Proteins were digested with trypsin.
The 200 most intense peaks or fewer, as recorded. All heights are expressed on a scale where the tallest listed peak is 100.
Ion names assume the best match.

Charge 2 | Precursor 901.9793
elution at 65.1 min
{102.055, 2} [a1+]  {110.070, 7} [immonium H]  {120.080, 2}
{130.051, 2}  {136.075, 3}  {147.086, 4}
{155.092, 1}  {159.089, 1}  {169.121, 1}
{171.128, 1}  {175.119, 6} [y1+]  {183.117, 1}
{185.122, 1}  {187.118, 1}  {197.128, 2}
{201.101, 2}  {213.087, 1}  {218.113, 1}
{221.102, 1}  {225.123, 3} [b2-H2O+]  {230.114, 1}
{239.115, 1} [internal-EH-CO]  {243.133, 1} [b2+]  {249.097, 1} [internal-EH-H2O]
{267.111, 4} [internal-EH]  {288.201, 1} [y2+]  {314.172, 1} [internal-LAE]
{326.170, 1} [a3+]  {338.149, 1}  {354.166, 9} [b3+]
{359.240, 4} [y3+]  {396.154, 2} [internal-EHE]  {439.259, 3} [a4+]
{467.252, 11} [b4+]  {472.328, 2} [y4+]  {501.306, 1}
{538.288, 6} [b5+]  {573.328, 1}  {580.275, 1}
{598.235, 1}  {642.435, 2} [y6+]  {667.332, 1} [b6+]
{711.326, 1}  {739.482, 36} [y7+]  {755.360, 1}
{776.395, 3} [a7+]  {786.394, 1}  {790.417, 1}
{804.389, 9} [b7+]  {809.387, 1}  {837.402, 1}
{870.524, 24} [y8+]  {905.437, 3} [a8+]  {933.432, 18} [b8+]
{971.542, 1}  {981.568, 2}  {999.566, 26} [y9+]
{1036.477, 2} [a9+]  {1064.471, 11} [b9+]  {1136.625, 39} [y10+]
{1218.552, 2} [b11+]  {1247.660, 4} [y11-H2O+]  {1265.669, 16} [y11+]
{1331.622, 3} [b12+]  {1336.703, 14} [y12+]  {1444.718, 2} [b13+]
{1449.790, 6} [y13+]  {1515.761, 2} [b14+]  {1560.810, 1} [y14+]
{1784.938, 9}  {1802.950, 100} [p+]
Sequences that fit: {"EIE[Dehydrated]LAEHEMPGLIAIR": "85%"}
Neutral mass: 1801.944 Da | Order not shown by the fragments: E1-I2